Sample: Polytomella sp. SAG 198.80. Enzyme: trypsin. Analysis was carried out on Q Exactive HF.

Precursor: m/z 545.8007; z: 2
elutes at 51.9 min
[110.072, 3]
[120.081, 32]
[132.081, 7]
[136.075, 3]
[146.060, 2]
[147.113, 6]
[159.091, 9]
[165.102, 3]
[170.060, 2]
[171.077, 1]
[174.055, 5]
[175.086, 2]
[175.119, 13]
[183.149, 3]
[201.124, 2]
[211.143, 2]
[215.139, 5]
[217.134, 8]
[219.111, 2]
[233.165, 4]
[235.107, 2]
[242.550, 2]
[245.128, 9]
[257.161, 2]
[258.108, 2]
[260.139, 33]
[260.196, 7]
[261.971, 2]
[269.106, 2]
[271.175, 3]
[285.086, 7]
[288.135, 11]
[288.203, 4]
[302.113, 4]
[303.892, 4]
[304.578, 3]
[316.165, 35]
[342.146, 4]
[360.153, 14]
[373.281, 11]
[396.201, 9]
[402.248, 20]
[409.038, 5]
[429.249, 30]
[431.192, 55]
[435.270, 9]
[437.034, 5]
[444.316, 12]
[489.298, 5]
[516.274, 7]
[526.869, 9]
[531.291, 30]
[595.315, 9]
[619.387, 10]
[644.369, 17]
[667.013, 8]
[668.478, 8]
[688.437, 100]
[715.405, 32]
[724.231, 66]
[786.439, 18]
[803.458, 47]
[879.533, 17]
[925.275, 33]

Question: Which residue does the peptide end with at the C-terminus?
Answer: Lysine (K).

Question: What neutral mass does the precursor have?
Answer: First m/z − 1.00728, then × 2: 1089.587 Da.

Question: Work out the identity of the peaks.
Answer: {"y6": 688.437, "internal DPFA": 431.192, "y7": 803.458, "internal PFA": 316.165, "a2": 260.139, "immonium F": 120.081, "internal PFAI": 429.249, "y7-NH3": 786.439, "internal DPF": 360.153, "y4": 444.316, "b2": 288.135, "y3": 373.281, "immonium W": 159.091, "y2": 260.196, "y1": 147.113}

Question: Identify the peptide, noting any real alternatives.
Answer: TWDPFAIIK, confident, 99%